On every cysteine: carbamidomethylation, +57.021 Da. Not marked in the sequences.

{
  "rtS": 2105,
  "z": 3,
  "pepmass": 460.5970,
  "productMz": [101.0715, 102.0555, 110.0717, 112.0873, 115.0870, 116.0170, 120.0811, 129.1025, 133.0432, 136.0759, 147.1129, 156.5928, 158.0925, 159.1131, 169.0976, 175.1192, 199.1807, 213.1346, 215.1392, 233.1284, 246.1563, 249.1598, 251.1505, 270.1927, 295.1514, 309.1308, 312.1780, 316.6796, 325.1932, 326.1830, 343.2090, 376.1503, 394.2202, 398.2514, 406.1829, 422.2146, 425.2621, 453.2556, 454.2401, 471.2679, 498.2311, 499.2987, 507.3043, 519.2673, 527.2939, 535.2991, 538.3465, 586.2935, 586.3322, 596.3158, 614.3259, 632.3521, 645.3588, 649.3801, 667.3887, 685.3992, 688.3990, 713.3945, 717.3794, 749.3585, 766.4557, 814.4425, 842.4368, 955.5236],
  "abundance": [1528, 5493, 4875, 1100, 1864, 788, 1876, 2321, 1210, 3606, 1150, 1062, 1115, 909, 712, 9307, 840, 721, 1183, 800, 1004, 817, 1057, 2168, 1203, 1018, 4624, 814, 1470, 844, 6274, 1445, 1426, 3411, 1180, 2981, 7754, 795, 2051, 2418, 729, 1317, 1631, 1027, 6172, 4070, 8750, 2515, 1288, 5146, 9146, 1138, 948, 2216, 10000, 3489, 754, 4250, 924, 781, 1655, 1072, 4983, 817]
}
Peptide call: RLQESVELLHR
ID confidence: 0.99
Calculated monoisotopic mass: 1378.7681 Da
Precursor mass error: +0.8 ppm
Bonds covered: 9 of 10
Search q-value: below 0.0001
From protein: Sidoreflexin (sfxn5a, A0A8C4I6Y8)
Taxon: Dicentrarchus labrax
Neutral mass: 1378.769 Da
Residues the ladder does not order: R1-L2
Peaks accounted for: 101.0715 -> Imm-Q; 102.0555 -> Imm-E; 110.0717 -> Imm-H; 112.0873 -> Imm-R-NH3; 156.5928 -> y2++; 158.0925 -> y1-NH3; 175.1192 -> y1; 213.1346 -> y3++; 251.1505 -> internal-LH; 270.1927 -> b2; 295.1514 -> y2-NH3; 312.1780 -> y2; 325.1932 -> y5-H2O++; 398.2514 -> b3; 425.2621 -> y3; 499.2987 -> a4; 527.2939 -> b4; 538.3465 -> y4; 586.3322 -> a5; 596.3158 -> b5-H2O; 614.3259 -> b5; 649.3801 -> y5-H2O; 667.3887 -> y5; 685.3992 -> a6; 713.3945 -> b6; 766.4557 -> y6; 814.4425 -> a7; 842.4368 -> b7; 955.5236 -> b8

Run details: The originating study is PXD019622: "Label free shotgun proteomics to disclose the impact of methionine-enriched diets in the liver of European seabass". The analysed material came from Dicentrarchus labrax. Experimental condition: material: liver; time: 85 days of feeding. The digestion used trypsin. For these measurements the instrument was Q Exactive.